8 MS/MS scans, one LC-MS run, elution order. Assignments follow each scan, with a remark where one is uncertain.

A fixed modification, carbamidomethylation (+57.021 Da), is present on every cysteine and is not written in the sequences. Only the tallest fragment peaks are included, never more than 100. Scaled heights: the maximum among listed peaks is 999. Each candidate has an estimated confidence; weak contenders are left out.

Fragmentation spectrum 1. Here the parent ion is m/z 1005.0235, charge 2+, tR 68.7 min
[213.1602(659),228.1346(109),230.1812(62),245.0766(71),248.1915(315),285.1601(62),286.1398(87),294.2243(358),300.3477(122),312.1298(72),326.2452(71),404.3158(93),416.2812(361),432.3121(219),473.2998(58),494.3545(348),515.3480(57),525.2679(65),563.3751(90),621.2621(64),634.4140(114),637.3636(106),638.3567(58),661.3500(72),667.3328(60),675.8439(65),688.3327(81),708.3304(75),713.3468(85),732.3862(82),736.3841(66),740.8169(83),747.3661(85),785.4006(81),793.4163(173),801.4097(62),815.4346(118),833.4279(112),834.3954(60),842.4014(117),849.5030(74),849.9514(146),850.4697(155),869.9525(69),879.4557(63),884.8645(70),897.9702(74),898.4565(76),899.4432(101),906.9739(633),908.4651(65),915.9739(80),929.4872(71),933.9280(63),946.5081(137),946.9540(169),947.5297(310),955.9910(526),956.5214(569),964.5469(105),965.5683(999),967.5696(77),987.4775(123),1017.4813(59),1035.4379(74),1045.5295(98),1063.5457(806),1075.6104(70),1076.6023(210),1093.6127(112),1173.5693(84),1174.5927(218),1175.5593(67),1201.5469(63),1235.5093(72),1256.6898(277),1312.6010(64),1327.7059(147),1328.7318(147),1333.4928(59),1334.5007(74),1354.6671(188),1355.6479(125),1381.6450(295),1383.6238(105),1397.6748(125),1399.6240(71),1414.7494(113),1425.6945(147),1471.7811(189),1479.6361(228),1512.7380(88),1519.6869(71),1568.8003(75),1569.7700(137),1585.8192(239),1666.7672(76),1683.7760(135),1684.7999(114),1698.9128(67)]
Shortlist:
  VLINGSAYQPSFAS[Phospho]PNK[Label:2H(4)]K[Label:2H(4)], probability 99%
Intensity explained: 45%; Protein match: Isoform A of Protein SON (SON, P18583-2)
Peak assignments: 213.16 (b2) | 228.13 (int(IN)) | 326.25 (b3) | 494.35 (y4) | 563.38 (y5-98) | 634.41 (y6-98) | 637.36 (b7-18) | 638.36 (b7-17) | 661.35 (y5) | 713.35 (y12^2) | 732.39 (y6) | 736.38 (y14-98^2) | 793.42 (y15-98^2) | 801.41 (b8-17) | 842.40 (y15^2) | 849.95 (y16-98^2) | 879.46 (y7) | 929.49 (b9-17) | 946.51 (b9) | 965.57 (y9-98) | 1045.53 (y9-18) | 1063.55 (y9) | 1093.61 (y10-98) | 1173.57 (y10-18) | 1174.59 (y10-17) | 1256.69 (y11-98) | 1327.71 (y12-98) | 1354.67 (y11) | 1414.75 (y13-98) | 1425.69 (y12) | 1471.78 (y14-98) | 1512.74 (y13) | 1569.77 (y14) | 1585.82 (y15-98) | 1666.77 (y15-17) | 1683.78 (y15) | 1698.91 (y16-98)

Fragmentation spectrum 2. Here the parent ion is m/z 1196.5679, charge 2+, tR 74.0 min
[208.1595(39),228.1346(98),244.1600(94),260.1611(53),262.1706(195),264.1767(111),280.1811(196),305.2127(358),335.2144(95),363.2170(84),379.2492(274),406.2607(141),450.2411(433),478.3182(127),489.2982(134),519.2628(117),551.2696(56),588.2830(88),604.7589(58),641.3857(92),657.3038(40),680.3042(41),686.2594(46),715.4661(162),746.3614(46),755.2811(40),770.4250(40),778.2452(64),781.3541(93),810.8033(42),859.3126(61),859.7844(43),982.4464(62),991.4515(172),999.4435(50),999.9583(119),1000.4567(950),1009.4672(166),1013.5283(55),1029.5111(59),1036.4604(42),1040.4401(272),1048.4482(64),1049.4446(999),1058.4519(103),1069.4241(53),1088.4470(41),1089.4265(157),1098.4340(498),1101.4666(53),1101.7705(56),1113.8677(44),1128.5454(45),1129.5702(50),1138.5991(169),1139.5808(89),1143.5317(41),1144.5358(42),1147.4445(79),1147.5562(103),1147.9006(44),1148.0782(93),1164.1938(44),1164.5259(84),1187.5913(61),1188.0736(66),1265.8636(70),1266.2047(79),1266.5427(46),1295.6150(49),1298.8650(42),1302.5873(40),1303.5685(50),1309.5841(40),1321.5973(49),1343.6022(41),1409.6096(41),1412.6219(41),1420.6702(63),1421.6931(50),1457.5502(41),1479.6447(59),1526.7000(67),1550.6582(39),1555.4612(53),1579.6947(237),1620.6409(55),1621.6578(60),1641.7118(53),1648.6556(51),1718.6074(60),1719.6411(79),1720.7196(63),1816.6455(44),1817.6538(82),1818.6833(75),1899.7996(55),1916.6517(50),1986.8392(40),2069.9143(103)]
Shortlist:
  SR[Label:13C(6)]WDETPASQMGGST[Phospho]PVLTPGK[Label:2H(4)], probability 60%
  SR[Label:13C(6)]WDETPASQMGGS[Phospho]TPVLTPGK[Label:2H(4)], probability 30%
Protein match: Splicing factor 3B subunit 1 (SF3B1, O75533)
Peak assignments (top candidate): 208.16 (y2) | 305.21 (y3) | 406.26 (y4) | 551.27 (b4) | 680.30 (b5) | 715.47 (y7) | 781.35 (b6) | 1036.46 (b9) | 1144.54 (y21-17^2) | 1147.56 (precursor-98^2) | 1164.53 (b10) | 1188.07 (precursor-17^2) | 1409.61 (b13) | 1479.64 (b14-17) | 1579.69 (b15-98) | 1986.84 (b18) | 2069.91 (b19-18)

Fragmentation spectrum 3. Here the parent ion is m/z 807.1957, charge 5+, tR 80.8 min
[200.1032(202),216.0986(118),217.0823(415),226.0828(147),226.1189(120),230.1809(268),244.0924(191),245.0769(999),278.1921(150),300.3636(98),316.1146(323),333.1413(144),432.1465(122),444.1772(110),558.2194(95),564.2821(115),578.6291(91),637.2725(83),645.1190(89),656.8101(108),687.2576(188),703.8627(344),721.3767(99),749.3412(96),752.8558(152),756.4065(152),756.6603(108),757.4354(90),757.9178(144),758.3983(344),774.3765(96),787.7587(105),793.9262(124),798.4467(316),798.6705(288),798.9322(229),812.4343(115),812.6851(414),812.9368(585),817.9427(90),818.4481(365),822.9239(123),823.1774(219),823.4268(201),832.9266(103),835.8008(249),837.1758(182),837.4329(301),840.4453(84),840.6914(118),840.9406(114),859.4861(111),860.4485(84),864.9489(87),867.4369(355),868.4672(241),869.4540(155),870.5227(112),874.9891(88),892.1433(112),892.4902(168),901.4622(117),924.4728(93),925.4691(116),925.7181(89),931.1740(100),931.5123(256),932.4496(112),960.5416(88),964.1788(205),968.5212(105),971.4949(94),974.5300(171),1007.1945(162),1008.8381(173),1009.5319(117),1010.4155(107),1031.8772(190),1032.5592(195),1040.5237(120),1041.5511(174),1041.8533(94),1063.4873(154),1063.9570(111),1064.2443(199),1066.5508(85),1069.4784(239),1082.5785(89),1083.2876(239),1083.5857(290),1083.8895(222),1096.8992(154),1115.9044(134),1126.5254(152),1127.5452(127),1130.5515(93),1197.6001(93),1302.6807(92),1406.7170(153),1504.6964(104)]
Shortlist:
  DEAQNEGPATESEAPLK[Label:2H(4)]EDGLLPK[Label:2H(4)]PLS[Phospho]SGGEEEEK[Label:2H(4)]PR[Label:13C(6)], probability 85%
Intensity explained: 34%; Protein match: Cell cycle and apoptosis regulator protein 2 (CCAR2, Q8N163)
Peak assignments: 217.08 (a2) | 226.08 (int(GGE-18)) | 226.12 (int(GPA)) | 244.09 (int(GGE)) | 245.08 (b2) | 278.19 (y2) | 316.11 (b3) | 444.18 (b4) | 558.22 (b5) | 564.28 (y10^2) | 578.63 (y15^3) | 687.26 (b6) | 703.86 (y13-98^2) | 752.86 (y13^2) | 818.45 (y15-98^2) | 867.44 (y15^2) | 868.47 (y23^3) | 874.99 (y16-98^2) | 892.14 (y24^3) | 964.18 (y26^3) | 1007.19 (y27^3) | 1040.52 (y9) | 1066.55 (y19^2) | 1096.90 (y30^3) | 1115.90 (y31^3) | 1127.55 (y10) | 1406.72 (y13-98) | 1504.70 (y13)

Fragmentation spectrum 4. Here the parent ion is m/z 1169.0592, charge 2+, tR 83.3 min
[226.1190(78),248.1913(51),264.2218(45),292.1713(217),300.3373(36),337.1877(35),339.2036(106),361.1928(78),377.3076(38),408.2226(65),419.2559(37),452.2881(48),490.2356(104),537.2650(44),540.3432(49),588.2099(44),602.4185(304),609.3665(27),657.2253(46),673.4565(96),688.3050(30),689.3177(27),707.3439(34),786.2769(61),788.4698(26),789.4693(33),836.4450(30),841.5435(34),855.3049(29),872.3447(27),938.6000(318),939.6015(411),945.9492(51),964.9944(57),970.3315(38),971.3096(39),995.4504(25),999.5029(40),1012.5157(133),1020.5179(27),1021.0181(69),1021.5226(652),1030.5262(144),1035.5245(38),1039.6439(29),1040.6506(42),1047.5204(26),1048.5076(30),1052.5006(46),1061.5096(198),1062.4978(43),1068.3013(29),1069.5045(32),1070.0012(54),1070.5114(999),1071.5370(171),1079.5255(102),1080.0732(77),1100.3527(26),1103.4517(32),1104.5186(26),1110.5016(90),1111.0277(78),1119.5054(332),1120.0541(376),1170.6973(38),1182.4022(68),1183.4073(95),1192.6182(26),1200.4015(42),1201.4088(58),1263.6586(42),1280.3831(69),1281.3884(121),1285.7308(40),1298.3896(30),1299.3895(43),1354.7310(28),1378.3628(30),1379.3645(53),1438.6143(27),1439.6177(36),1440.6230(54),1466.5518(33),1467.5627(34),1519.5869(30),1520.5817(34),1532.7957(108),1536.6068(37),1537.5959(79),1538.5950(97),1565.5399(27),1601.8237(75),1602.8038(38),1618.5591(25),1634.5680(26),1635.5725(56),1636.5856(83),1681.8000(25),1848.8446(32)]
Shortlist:
  VAAS[Phospho]PK[Label:2H(4)]S[Phospho]PTAALNESLVECPK[Label:2H(4)], probability 99%
Intensity explained: 9%; Protein match: Centrosomal protein of 55 kDa (CEP55, Q53EZ4)
Peak assignments: 248.19 (y2) | 408.22 (y3) | 537.27 (y4) | 540.34 (b6-98) | 707.34 (b7-98) | 836.45 (y7) | 964.99 (y17^2) | 999.50 (y18-98^2) | 1047.52 (b11-98) | 1079.53 (y9) | 1192.62 (y10) | 1263.66 (y11) | 1532.80 (y14) | 1601.82 (y15-98) | 1681.80 (y15-18)

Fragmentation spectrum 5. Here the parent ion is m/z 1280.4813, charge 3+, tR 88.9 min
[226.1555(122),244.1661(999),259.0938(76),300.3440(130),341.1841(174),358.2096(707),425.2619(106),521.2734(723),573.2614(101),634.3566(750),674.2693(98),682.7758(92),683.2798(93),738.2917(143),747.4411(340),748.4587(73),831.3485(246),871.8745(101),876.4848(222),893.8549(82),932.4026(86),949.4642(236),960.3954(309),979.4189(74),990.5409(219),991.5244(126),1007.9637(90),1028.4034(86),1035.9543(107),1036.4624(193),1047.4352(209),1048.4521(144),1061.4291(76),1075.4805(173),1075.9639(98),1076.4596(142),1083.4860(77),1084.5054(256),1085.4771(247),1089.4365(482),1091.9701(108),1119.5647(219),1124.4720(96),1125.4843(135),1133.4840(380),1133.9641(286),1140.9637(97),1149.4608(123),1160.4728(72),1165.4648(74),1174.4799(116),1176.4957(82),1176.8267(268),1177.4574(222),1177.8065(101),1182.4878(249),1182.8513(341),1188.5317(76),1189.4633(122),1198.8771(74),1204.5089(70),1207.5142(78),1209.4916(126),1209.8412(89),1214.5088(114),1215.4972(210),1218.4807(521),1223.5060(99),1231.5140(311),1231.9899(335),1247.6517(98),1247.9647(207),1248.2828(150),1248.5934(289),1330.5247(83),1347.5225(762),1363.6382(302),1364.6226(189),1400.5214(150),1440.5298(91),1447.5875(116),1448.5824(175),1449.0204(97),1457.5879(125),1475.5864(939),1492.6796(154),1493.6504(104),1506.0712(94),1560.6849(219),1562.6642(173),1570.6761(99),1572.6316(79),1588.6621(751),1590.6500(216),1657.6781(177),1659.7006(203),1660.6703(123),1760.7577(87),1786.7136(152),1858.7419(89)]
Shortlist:
  TGEEREEEEEEQIS[Phospho]ES[Phospho]ES[Phospho]EDEENEIIYNPK, probability 90%
Intensity explained: 51%; Protein match: Splicing factor 3A subunit 3 (SF3A3, Q12874)
Peak assignments: 226.16 (y2-18) | 244.17 (y2) | 259.09 (int(EE)) | 341.18 (y3-17) | 358.21 (y3) | 521.27 (y4) | 573.26 (b5) | 634.36 (y5) | 674.27 (b11^2) | 738.29 (b12^2) | 747.44 (y6) | 831.35 (b7) | 876.48 (y7) | 932.40 (a8) | 960.40 (b8) | 990.54 (y8) | 1089.44 (b9) | 1119.56 (y9) | 1218.48 (b10) | 1347.52 (b11) | 1363.64 (y11) | 1440.53 (y22^2) | 1447.59 (a12) | 1448.58 (a12 13C) | 1457.59 (b12-18) | 1475.59 (b12) | 1492.68 (y12) | 1588.66 (b13) | 1657.68 (b14-98) | 1659.70 (y13) | 1786.71 (b15-98)

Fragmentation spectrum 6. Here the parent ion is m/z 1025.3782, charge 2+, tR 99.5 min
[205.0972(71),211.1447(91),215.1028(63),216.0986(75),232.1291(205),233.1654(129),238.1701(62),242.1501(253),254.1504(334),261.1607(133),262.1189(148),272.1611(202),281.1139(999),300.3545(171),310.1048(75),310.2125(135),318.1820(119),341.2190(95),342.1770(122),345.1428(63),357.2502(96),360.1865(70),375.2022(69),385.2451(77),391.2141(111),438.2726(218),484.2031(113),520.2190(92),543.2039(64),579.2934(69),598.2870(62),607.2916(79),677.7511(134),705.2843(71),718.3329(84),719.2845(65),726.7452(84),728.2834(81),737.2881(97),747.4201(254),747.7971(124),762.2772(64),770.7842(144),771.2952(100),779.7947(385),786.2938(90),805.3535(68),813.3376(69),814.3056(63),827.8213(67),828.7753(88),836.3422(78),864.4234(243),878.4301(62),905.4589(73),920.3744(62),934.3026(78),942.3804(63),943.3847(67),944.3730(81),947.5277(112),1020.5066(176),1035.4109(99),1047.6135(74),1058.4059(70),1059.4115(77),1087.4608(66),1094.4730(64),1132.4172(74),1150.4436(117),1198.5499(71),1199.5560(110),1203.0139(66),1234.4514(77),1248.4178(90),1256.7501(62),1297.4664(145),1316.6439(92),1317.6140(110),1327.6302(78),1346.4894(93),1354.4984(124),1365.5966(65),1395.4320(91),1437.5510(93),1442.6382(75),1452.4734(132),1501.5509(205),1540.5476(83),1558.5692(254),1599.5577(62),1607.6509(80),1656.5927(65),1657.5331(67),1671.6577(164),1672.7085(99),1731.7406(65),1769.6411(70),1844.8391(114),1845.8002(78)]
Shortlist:
  K[Label:2H(4)]EESEES[Phospho]DDDM[Oxidation]GFGLFD, probability 80%
  K[Label:2H(4)]EES[Phospho]EESDDDM[Oxidation]GFGLFD, probability 20%
Peak assignments (top candidate): 262.12 (int(GFG)) | 281.11 (y2) | 318.18 (int(FGL)) | 375.20 (int(GFGL)) | 391.21 (b3) | 579.29 (a5) | 598.29 (y5) | 607.29 (b5) | 677.75 (b12-98^2) | 718.33 (b6-18) | 726.75 (b12^2) | 779.79 (b14-98^2) | 805.35 (b7-98) | 828.78 (b14^2) | 836.34 (b15-98^2) | 920.37 (b8-98) | 1035.41 (b9-98) | 1150.44 (b10-98) | 1248.42 (b10) | 1297.47 (b11-98) | 1354.50 (b12-98) | 1395.43 (b11) | 1452.47 (b12) | 1501.55 (b13-98) | 1558.57 (b14-98) | 1599.56 (b13) | 1671.66 (b15-98) | 1769.64 (b15)

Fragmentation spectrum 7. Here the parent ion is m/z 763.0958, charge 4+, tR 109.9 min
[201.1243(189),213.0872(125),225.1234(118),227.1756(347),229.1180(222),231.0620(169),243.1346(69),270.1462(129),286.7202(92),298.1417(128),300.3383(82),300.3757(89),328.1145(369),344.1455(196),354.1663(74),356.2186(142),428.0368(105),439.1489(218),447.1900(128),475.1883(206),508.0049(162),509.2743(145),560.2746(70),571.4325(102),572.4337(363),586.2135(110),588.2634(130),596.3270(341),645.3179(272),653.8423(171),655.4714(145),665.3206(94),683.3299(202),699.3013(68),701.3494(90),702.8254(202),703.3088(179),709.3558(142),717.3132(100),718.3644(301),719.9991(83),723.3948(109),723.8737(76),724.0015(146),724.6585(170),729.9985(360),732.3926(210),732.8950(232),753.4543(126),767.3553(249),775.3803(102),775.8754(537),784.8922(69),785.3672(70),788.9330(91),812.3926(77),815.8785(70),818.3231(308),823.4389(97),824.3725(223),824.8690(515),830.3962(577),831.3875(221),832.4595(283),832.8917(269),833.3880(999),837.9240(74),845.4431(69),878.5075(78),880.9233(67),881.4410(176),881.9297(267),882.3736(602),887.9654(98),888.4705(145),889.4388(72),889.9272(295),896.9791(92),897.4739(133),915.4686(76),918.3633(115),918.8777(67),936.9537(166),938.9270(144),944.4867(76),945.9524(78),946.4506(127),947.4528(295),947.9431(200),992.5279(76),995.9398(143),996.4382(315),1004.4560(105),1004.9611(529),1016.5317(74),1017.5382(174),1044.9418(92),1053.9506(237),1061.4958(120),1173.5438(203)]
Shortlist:
  ILEPDDFLDDLDDEDYEEDT[Phospho]PK[Label:2H(4)]R[Label:13C(6)]R[Label:13C(6)], probability 99%
Intensity explained: 56%; Protein match: Zinc finger protein ubi-d4 (DPF2, Q92785)
Peak assignments: 201.12 (int(LD-28)) | 213.09 (int(PD)) | 225.12 (int(LE-18)) | 227.18 (b2) | 229.12 (int(LD)) | 231.06 (int(DD)) | 243.13 (int(LE)) | 286.72 (y4^2) | 328.11 (int(PDD)) | 344.15 (int(LDD)) | 356.22 (b3) | 475.19 (int(PDDF)) | 572.43 (y4) | 596.33 (y9-98^2) | 645.32 (y9^2) | 653.84 (y10-98^2) | 655.47 (y5-98) | 665.32 (b6-18) | 683.33 (b6) | 702.83 (y10^2) | 718.36 (y11-98^2) | 753.45 (y5) | 767.36 (y11^2) | 775.88 (y12-98^2) | 812.39 (b7-18) | 824.87 (y12^2) | 830.40 (b7) | 833.39 (y13-98^2) | 882.37 (y13^2) | 889.93 (y14-98^2) | 938.93 (y14^2) | 947.45 (y15-98^2) | 996.44 (y15^2) | 1004.96 (y16-98^2) | 1044.94 (y16-18^2) | 1053.95 (y16^2) | 1061.50 (y17-98^2) | 1173.54 (b10)

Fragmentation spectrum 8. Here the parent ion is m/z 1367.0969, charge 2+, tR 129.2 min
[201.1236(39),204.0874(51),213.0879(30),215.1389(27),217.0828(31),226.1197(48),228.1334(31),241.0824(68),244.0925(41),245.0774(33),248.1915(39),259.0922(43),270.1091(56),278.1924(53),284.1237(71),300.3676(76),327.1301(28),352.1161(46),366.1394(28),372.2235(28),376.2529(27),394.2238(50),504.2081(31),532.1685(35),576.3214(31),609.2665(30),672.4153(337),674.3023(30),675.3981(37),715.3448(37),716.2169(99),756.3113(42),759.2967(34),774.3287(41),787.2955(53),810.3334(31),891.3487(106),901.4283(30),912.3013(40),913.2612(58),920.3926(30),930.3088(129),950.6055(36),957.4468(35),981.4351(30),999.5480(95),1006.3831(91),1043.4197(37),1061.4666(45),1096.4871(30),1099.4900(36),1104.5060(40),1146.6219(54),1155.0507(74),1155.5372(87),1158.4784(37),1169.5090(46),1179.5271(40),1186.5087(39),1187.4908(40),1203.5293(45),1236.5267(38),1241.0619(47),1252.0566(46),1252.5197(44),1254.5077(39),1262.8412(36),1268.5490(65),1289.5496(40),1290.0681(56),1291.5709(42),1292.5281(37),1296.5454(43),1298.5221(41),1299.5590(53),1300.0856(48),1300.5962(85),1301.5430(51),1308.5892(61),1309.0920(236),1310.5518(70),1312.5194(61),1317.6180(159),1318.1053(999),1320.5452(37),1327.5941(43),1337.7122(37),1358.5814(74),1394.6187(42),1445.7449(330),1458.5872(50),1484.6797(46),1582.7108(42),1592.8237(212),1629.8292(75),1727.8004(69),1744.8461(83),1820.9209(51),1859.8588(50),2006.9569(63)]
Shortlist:
  GPGDTSNFDDYEEEEIR[Label:13C(6)]VS[Phospho]INEK[Label:2H(4)], probability 99%
Intensity explained: 32%; Protein match: cAMP-dependent protein kinase catalytic subunit alpha (PRKACA, P17612)
Peak assignments: 270.11 (int(PGD)) | 327.13 (b4) | 394.22 (y3) | 576.32 (y5-98) | 674.30 (y5) | 675.40 (y6-98) | 759.30 (b8-17) | 891.35 (b9) | 950.61 (y8-98) | 1006.38 (b10) | 1104.51 (y18-98^2) | 1155.05 (y19-98^2) | 1241.06 (y21-98^2) | 1252.52 (y20-18^2) | 1290.07 (y21^2) | 1318.11 (precursor-98^2) | 1337.71 (y11-98) | 1358.58 (precursor-17^2) | 1629.83 (y13-98) | 1727.80 (y13) | 1744.85 (y14-98) | 1859.86 (y15-98) | 2006.96 (y16-98)

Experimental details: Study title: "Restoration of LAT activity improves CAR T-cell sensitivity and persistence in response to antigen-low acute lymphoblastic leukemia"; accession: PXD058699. The sample material stems from Homo sapiens. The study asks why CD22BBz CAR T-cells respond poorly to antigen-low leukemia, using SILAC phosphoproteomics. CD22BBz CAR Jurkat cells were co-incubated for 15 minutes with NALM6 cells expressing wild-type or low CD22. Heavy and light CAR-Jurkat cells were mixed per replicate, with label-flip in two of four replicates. Peptides were generated by digestion with trypsin. Instrument: Q Exactive HF-X, HCD.